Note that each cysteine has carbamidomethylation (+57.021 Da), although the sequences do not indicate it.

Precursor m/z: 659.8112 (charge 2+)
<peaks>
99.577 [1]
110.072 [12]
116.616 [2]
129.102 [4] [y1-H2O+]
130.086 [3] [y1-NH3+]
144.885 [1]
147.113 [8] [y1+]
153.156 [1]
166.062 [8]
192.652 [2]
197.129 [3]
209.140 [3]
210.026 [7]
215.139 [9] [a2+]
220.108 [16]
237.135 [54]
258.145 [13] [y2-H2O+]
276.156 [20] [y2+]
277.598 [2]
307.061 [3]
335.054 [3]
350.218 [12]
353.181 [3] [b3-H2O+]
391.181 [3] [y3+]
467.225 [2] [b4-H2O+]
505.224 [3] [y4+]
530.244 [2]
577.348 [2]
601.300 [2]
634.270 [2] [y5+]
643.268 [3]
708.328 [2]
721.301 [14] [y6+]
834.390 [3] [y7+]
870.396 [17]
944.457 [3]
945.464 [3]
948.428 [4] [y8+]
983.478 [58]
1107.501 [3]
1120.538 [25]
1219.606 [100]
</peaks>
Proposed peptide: EIQNLSENDEK (confidence 0.99)
PTMs: none; Precursor mass error: +2.3 ppm; Bond coverage: 8 of 10; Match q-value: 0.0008; Neutral mass: 1317.608 Da; Order not shown by the fragments: E1-Q3

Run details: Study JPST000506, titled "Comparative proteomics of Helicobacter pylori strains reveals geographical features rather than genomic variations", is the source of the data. Sample conditions: organism: Helicobacter pylori. The protein sample was treated with trypsin for digestion.